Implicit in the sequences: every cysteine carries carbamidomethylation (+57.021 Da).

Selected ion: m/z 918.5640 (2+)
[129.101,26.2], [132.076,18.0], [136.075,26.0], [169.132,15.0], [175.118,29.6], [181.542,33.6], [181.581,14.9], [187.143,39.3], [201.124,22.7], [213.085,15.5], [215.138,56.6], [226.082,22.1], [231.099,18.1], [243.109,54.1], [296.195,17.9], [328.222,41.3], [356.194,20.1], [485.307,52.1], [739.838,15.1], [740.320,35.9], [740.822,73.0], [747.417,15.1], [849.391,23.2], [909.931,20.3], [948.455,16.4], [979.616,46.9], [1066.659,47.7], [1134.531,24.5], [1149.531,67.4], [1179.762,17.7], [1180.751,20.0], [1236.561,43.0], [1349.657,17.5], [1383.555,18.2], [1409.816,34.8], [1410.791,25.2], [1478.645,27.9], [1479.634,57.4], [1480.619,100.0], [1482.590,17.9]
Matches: {"TIIVTELSPVVAKPQIK": "strong, 90%"}
Elemental formula: C85H150N20O24 | Monoisotopic mass: 1835.1132 Da | Precursor mass error: +0.1 ppm | Matched intensity: 28% | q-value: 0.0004 | From protein: Cell adhesion molecule CEACAM1 (CEACAM1, P13688) | Residues: 315-331 | Protein's organism: Homo sapiens | Precursor neutral mass: 1835.113 Da | Order taken from the database: T1-I2, T5-L7, P9-K13, P14-K17
Interpreted peaks: 129.101 (y1-H2O) | 187.143 (a2) | 215.138 (b2) | 296.195 (internal PVV) | 328.222 (b3) | 485.307 (y4) | 979.616 (y9) | 1066.659 (y10) | 1409.816 (y13)

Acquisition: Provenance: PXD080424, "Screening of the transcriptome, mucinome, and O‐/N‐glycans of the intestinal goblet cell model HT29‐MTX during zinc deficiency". Taxon: Homo sapiens. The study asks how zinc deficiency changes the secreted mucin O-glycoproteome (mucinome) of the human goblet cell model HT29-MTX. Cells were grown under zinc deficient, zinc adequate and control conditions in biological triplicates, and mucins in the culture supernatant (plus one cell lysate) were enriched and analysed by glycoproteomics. enzyme=trypsin. Fragmentation was carried out by HCD, with Orbitrap Eclipse as the instrument.